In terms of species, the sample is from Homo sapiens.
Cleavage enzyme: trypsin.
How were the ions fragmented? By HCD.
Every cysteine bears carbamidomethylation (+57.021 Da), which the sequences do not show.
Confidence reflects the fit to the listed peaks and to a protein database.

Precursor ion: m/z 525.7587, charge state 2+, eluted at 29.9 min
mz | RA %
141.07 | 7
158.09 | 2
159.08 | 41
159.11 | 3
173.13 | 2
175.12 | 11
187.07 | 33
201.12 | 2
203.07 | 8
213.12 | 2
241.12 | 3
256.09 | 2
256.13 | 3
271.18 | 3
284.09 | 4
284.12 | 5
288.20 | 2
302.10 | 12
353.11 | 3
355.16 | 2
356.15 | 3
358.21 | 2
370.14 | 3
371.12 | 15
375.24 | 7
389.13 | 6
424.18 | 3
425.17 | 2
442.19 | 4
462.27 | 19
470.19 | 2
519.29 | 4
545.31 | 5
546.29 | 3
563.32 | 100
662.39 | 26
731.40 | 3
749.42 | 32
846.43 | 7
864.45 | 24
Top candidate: DAN[+0.9840]SVTSSLR [99%]
Modifications: deamidation on N3; Chemical formula: C41H71N13O19; Calculated mass: 1049.4989 Da; Share of listed intensity explained: 88%; Bond coverage: 8 of 9; Organism: Homo sapiens; Order taken from the database: D1-A2
Matched peaks:
ion	m/z
y5	563.32
a2	159.08
b2	187.07
y7	749.42
y6	662.39
y8	864.45
y4	462.27
b4-H2O	371.12
b3	302.10
y1	175.12
N[+0.9840]S internal	203.07
y8-H2O	846.43
y3	375.24
b4	389.13
y5-H2O	545.31
b3-H2O	284.09
y5-NH3	546.29
y7-H2O	731.40
y2-NH3	271.18
y1-NH3	158.09
b5-H2O	470.19
y2	288.20
VT-CO internal	173.13
VT internal	201.12
y3-NH3	358.21